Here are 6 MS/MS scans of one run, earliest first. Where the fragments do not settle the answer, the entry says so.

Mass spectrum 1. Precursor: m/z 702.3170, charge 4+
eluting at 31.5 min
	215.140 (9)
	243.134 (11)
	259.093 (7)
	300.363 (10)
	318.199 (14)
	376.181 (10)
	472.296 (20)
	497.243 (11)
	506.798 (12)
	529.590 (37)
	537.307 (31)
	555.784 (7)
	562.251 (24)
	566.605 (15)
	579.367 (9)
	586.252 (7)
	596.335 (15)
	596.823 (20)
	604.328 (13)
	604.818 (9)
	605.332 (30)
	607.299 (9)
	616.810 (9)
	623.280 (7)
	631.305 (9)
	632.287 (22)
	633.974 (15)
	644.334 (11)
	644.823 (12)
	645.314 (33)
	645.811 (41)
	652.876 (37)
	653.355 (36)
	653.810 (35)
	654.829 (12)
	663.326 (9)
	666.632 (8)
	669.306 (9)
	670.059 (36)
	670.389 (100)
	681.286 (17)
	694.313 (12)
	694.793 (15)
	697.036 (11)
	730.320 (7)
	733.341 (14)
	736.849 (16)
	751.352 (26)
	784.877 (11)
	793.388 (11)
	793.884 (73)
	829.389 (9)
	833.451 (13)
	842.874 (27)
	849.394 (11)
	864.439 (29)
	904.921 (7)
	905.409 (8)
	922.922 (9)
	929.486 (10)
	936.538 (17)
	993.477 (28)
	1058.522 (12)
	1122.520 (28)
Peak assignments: y2 (318.199) | y4 (579.367) | y12^2 (730.320) | y14^2 (842.874) | y14^3 (562.251) | b5 (607.299) | b7 (751.352) | b7^2 (376.181) | b8 (864.439) | b9 (993.477) | b9^2 (497.243) | b10 (1122.520) | y11-98^2 (616.810) | y14-98^2 (793.884) | y16-98^2 (922.922) | b7-18 (733.341) | b9-64 (929.486) | b10-64 (1058.522)
Best candidate: AR(+6)PM(ox)EGSLEEPQETS(ph)HSGSDK(+4)EHR(+6)
Confidence in the match: outside chance
Alternative assignments: AR(+6)PM(ox)EGSLEEPQETSHS(ph)GSDK(+4)EHR(+6), outside chance; AR(+6)PM(ox)EGSLEEPQET(ph)SHSGSDK(+4)EHR(+6), outside chance; AR(+6)PM(ox)EGSLEEPQETSHSGS(ph)DK(+4)EHR(+6), outside chance
The site of the modification is ambiguous.

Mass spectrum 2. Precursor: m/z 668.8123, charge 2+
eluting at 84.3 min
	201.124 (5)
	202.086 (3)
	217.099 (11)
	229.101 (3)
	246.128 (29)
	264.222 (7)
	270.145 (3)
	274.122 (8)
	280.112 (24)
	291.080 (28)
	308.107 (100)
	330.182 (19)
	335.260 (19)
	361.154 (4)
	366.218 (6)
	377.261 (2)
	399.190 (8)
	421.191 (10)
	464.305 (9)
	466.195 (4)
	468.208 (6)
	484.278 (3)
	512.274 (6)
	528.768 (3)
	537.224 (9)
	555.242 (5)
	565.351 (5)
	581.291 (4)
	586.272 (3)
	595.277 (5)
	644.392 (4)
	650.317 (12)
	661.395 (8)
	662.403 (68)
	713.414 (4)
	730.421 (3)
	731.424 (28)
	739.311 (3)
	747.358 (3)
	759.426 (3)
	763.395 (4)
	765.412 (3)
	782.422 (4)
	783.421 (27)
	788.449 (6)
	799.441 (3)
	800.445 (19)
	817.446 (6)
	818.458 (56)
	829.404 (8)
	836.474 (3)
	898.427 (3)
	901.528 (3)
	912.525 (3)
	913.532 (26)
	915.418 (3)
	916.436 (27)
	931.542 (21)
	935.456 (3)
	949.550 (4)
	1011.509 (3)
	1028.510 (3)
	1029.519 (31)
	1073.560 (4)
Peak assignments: y2 (264.222) | y3 (335.260) | y4 (464.305) | y5 (565.351) | y6 (662.403) | y7 (829.404) | y8 (916.436) | y9 (1029.519) | y10^2 (595.277) | b2 (308.107) | b3 (421.191) | y6-18 (644.392) | y7-98 (731.424) | y7-98^2 (366.218) | y8-98 (818.458) | y8-18 (898.427) | y9-98 (931.542) | y9-18 (1011.509) | y10-18^2 (586.272) | a2 (280.112) | LS internal (201.124) | C(cam)L-28 internal (246.128) | C(cam)L internal (274.122) | C(cam)LS internal (361.154) | PTEA internal (399.190) | PTEAL internal (512.274)
Best candidate: FC(cam)LSS(ph)PTEALK(+4)
Confidence in the match: secure
Alternative assignments: none

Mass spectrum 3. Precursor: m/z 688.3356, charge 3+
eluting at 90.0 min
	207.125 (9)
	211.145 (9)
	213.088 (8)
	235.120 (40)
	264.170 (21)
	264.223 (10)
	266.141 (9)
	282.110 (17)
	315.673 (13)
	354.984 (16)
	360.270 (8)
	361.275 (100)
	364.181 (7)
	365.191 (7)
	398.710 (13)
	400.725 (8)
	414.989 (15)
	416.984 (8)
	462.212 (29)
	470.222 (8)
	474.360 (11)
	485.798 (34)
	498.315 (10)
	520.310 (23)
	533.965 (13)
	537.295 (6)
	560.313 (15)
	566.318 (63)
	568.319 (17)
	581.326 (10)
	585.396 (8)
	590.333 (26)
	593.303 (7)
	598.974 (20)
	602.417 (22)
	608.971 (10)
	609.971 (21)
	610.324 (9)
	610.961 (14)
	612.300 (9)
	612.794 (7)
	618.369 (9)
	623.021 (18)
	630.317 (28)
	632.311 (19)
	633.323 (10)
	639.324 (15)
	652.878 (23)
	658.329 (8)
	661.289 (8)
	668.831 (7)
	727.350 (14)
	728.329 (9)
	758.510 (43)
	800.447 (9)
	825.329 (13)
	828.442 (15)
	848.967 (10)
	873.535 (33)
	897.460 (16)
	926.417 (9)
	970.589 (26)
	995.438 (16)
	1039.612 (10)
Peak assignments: y2 (264.223) | y3 (361.275) | y4 (474.360) | y5 (602.417) | y7 (758.510) | y8 (873.535) | y9 (970.589) | y9^2 (485.798) | b9 (926.417) | y5-17 (585.396) | y10-98 (1039.612) | y10-98^2 (520.310) | y11-17^2 (610.324) | y12-98^2 (618.369) | b7-98 (632.311) | b8-98^2 (365.191) | b9-98 (828.442) | b10-98 (995.438)
Best candidate: GIPHSAS(ph)PVS(ph)PDGVQIPLK(+4)
Confidence in the match: favoured
Alternative assignments: GIPHS(ph)ASPVS(ph)PDGVQIPLK(+4), outside chance
The site of the modification is ambiguous.

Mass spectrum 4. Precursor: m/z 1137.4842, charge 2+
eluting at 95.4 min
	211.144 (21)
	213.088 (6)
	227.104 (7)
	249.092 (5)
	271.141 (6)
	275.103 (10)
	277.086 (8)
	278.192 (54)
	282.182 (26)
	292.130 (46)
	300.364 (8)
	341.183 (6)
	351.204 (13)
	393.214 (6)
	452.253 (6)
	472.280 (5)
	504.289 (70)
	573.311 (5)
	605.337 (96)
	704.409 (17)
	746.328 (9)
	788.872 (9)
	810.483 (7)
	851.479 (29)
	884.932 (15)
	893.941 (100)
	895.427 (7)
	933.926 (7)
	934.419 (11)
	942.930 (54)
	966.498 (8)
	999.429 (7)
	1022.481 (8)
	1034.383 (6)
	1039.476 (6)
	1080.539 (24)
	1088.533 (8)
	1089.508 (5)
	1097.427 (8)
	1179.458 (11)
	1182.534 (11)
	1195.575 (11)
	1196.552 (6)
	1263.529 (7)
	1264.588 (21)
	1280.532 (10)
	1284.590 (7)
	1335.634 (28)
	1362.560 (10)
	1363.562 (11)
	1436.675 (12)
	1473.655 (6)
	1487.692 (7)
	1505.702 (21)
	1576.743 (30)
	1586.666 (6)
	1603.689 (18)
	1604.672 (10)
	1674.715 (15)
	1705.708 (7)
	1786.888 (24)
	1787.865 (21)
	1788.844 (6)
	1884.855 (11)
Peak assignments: y2 (278.192) | y4 (504.289) | y5 (605.337) | y6 (704.409) | y7 (851.479) | y8 (966.498) | y9 (1080.539) | y10 (1195.575) | y11 (1362.560) | b2 (292.130) | b5 (573.311) | y11-98 (1264.588) | y12-98 (1335.634) | y13-98 (1436.675) | y14-98 (1603.689) | y15-98 (1674.715) | y17-98 (1884.855) | y17-98^2 (942.930) | b2-17 (275.103) | PL internal (211.144) | PE internal (227.104) | PLA internal (282.182) | y11 isotope (1363.562)
Best candidate: YQPLAS(ph)TAS(ph)DNDFVTPEPR(+6)
Confidence in the match: probable
Alternative assignments: none

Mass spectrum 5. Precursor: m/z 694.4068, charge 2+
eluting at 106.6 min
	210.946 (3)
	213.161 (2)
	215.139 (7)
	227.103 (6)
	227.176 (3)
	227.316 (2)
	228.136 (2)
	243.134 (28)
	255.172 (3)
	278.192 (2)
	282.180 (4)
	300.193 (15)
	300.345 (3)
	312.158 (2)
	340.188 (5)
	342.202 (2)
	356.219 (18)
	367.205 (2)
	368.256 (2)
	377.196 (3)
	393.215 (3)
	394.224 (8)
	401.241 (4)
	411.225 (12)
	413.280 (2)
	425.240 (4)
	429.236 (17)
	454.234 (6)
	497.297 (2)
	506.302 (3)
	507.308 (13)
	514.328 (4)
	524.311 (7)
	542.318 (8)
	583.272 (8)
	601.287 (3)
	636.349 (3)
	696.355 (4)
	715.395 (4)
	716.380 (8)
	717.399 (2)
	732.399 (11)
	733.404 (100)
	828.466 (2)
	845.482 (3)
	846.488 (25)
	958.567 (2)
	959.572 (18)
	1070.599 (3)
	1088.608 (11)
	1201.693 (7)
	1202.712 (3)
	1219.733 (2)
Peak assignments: y3 (394.224) | y4 (507.308) | y5 (636.349) | y6 (733.404) | y6^2 (367.205) | y7 (846.488) | y8 (959.572) | y9 (1088.608) | y10 (1201.693) | b3 (300.193) | b4 (429.236) | b5 (542.318) | y3-17 (377.196) | y6-18 (715.395) | y6-17 (716.380) | y9-18 (1070.599) | b3-18 (282.180) | b4-18 (411.225) | b5-18 (524.311) | a4 (401.241) | a5 (514.328) | VL internal (213.161) | LE-28 internal (215.139) | PE internal (227.103) | LI internal (227.176) | LN internal (228.136) | LE internal (243.134) | IPE internal (340.188) | VLE internal (342.202) | LEL internal (356.219) | PELNE internal (583.272)
Best candidate: SVLELIPELNEK(+4)
Confidence in the match: secure
Alternative assignments: none

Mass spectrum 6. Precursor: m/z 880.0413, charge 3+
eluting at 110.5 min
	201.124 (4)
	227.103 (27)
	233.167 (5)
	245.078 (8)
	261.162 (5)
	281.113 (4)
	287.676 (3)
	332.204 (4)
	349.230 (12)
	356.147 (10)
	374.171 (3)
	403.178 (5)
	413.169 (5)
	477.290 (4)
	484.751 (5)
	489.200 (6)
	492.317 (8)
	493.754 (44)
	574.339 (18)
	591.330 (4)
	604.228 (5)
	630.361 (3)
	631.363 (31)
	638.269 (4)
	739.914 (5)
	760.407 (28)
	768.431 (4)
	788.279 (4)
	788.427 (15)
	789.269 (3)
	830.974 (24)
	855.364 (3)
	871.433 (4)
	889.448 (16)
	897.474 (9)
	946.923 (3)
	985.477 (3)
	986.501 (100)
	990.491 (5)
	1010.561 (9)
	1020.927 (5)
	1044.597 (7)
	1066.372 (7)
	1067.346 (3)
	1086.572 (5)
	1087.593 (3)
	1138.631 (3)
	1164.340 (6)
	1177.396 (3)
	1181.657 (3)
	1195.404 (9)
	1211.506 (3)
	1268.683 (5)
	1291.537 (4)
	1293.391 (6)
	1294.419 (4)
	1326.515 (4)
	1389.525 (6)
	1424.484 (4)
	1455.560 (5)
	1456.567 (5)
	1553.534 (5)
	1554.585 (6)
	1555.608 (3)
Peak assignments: y3 (349.230) | y5 (477.290) | y6 (574.339) | y6^2 (287.676) | y7 (631.363) | y8 (760.407) | y9 (889.448) | y10 (986.501) | y10^2 (493.754) | b2 (261.162) | b11 (1424.484) | b12 (1553.534) | y3-17 (332.204) | y9-18 (871.433) | y10-18^2 (484.751) | b10-98 (1211.506) | b11-98 (1326.515) | b12-98 (1455.560) | a2 (233.167) | PE internal (227.103) | DE internal (245.078) | PEE internal (356.147) | FPE internal (374.171) | PEEG internal (413.169) | PEFD internal (489.200) | PEFDD internal (604.228) | b12-98 isotope (1456.567)
Best candidate: LFPEFDDS(ph)DYDEVPEEGPGAPAR(+6)
Confidence in the match: secure
Alternative assignments: none

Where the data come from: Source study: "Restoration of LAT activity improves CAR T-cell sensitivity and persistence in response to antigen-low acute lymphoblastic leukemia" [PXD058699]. Source organism: Homo sapiens. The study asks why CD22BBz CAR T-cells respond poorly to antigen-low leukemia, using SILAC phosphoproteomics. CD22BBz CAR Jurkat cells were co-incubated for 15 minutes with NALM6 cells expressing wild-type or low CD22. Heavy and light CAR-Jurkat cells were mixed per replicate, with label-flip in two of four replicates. Experimental condition: strain: Jurkat (CD22BBz CAR clone) co-incubated with NALM6; material: cells; time: 15 min co-incubation; extract: phosphopeptides (TiO2 and Fe-NTA enrichment); fraction: high pH fraction 11. Enzymatic digestion was performed using trypsin. The instrument was Q Exactive HF-X, and the fragmentation method was HCD.